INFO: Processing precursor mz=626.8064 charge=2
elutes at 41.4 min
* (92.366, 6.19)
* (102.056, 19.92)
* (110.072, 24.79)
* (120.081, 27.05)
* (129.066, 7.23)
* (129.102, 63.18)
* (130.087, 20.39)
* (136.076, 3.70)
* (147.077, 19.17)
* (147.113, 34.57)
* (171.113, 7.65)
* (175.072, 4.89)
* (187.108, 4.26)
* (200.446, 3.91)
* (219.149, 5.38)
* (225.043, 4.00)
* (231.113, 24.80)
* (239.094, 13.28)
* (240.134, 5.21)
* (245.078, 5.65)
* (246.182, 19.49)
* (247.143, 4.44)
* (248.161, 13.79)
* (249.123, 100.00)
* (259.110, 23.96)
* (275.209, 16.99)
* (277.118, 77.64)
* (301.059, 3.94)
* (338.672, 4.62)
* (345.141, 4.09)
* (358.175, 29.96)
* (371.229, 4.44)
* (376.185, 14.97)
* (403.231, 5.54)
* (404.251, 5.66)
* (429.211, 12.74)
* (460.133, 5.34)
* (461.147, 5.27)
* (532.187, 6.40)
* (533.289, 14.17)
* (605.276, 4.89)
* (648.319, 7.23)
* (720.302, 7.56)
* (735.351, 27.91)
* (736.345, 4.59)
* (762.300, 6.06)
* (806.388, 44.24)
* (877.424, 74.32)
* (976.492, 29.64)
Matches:
- EFVAASDEEKK, probability 99%
Modified residues: none
Monoisotopic mass: 1251.5983 Da
Mass error: -0.0 ppm
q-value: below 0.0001
Order not shown by the fragments: E1-F2
Peak assignments: 249.123 = a2, 277.118 = b2, 877.424 = y8, 129.102 = y1-H2O, 806.388 = y7, 147.113 = y1, 358.175 = b3-H2O, 976.492 = y9, 735.351 = y6, 120.081 = immonium F, 259.110 = b2-H2O, 130.087 = y1-NH3, 102.056 = a1, 275.209 = y2, 376.185 = b3, 533.289 = y4, 429.211 = b4-H2O, 171.113 = internal-VA, 648.319 = y5, 404.251 = y3, 245.078 = internal-DE, 219.149 = internal-FV-CO, 247.143 = internal-FV, 345.141 = internal-AASD

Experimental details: The origin of the sample is Glycine max. The sample: material: leaf; setting: growth chamber, vermiculite; time: 28 days after planting. Peptides were produced with trypsin as the protease. Note that the instrument was Q Exactive HF.